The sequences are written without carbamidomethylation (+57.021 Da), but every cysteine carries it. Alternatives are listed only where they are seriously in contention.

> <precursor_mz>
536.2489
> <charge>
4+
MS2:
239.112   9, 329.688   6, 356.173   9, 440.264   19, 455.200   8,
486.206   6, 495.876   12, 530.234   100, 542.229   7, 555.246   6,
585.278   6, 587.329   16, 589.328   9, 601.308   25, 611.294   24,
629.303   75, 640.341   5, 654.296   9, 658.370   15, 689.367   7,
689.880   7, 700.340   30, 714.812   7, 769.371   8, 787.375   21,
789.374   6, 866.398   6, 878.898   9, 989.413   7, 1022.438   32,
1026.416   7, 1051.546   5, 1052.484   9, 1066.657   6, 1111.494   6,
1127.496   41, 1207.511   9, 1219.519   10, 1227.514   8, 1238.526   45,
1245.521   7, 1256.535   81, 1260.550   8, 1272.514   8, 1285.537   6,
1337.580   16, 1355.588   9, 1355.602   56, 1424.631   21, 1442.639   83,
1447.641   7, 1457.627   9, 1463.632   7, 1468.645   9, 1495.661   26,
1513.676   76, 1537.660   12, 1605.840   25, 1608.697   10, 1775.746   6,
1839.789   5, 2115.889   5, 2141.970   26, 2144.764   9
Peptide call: HTFSGVASVESSSGEAFHVGK + a sodium ion in place of a proton (+21.982 Da) (site open) (confidence 90%)
Protein: Alpha-2-HS-glycoprotein (AHSG, P12763); Protein positions: 313-333; Organism: Bos taurus; Neutral mass: 2140.966 Da
Peak assignments:
440.264  y4
587.329  y5 +F
658.370  y6 +A
329.688  y6(2+)
866.398  y8 +GE[Cation:Na]
1127.496  y11 +SSS
1256.535  y12 +E
1355.602  y13 +V
1442.639  y14 +S
1513.676  y15 +A
878.898  y18(2+) +SGV
239.112  b2 +HT
530.234  b5 +FSG
629.303  b6 +V
700.340  b7 +A
787.375  b8 +S
1839.789  b18
555.246  y11-18(2+)
1238.526  y12-18
1424.631  y14-18
1495.661  y15-18
455.200  b4-18
611.294  b6-18
769.371  b8-18
1537.660  b16-18
601.308  a6
2141.970  precursor
356.173  internal AFH

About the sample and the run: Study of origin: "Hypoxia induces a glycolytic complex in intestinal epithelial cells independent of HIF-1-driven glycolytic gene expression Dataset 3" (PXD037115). The specimen is from Homo sapiens. Conditions of this sample: strain: Caco-2; material: cells. Proteins were proteolysed with trypsin. Run on Q Exactive. The software merged each recognised isotope cluster into one peak at charge 1.